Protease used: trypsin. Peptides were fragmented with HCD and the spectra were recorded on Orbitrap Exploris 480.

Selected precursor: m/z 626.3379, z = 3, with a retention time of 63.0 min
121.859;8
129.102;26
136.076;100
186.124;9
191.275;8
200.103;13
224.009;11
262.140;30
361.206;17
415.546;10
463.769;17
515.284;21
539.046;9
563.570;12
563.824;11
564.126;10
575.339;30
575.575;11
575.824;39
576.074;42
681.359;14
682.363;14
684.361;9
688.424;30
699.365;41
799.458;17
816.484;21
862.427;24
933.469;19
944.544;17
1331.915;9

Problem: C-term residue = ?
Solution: Lysine (K).

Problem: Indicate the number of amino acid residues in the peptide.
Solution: The peptide has 17 residues.

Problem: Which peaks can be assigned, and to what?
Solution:
| m/z | ion |
|---|---|
| 262.140 | y2 +DK |
| 361.206 | y3 +V |
| 575.339 | y5 +TI |
| 688.424 | y6 +L |
| 816.484 | y7 +Q |
| 944.544 | y8 +Q |
| 515.284 | b5 |
| 699.365 | b7 +PS |
| 862.427 | b8 +Y |
| 933.469 | b9 +A |
| 129.102 | y1-H2O |
| 799.458 | y7-NH3 |
| 463.769 | y8-H2O^2 |
| 681.359 | b7-H2O |
| 186.124 | int GK |
| 200.103 | int AQ |
| 136.076 | Y immonium |

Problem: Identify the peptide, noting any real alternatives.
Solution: TGKVEPSYAQQLTIVDK
Probability: 99%

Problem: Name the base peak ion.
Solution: m/z 136.076 = Y immonium; the immonium ion of tyrosine.

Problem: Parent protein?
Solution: Protein 4.1 homolog isoform X1 (LOC113494423, A0A7E5VJS5), residues 1985 to 2001.